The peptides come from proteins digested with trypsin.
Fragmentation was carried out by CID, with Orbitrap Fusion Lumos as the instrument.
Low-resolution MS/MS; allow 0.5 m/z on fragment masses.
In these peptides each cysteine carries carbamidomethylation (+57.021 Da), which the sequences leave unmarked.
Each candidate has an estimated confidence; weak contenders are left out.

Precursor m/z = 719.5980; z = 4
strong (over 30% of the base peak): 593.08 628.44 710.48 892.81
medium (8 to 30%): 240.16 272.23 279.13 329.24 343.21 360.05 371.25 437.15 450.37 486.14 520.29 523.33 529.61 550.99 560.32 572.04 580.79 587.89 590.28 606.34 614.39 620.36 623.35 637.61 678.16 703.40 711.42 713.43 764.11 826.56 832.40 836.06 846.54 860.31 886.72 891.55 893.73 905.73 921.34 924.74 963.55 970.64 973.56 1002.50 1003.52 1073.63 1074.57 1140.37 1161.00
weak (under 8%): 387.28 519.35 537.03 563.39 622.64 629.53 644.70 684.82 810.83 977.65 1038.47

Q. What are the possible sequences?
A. VTGLDTPAGAYHYGYDHSGSLVDAVGPR
Estimated confidence: very strong
Competing matches: none in contention

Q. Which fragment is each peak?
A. 892.81 is y(26)^3, 836.06 is y(24)^3, 614.39 is y(6), 240.16 is b(3)-18, 970.64 is y(10), 713.43 is y(7), 832.40 is b(16)-18^2, 371.25 is b(4), 329.24 is y(3), 826.56 is y(8), 272.23 is y(2)

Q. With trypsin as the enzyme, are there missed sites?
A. Missed cleavages: none.